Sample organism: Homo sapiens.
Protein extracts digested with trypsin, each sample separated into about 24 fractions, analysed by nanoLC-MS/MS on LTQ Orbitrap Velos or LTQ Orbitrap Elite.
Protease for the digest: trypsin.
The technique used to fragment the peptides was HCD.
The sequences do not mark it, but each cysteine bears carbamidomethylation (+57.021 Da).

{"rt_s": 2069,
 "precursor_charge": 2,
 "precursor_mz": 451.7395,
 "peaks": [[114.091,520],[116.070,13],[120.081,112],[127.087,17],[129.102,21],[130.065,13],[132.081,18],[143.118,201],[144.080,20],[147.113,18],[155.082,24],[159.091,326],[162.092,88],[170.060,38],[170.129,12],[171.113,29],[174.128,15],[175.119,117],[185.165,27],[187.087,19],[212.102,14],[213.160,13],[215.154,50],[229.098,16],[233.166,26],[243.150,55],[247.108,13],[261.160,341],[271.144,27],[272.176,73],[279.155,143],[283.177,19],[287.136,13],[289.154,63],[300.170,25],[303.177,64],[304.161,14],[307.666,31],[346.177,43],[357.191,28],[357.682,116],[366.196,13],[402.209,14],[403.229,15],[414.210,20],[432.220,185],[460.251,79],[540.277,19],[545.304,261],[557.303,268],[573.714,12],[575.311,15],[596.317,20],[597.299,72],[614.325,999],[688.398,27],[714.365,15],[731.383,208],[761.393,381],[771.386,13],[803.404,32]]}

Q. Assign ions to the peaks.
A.
175.12 y1 +R
304.16 y2 +E
403.23 y3 +V
460.25 y4 +G
557.30 y5 +P
279.16 y5 2+
614.33 y6 +G
307.67 y6 2+
761.39 y7 +F
289.15 b2 +(ac)-VF
346.18 b3 +G
287.14 y2-NH3
540.28 y5-NH3
596.32 y6-H2O
597.30 y6-NH3
271.14 b2-H2O
114.09 a1
261.16 a2
127.09 internal-GP-CO
155.08 internal-GP
212.10 internal-GPG
120.08 F immonium

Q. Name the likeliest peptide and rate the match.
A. (ac)-VFGPGVER
Assignment confidence: firm
Next best: none

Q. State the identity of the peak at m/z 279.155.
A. The annotation at m/z 279.155 is y5 2+, which stands for the last 5 residues (PGVER), charge 2+.

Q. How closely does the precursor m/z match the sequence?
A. We calculate m/z 451.7402, so the error is -1.5 ppm.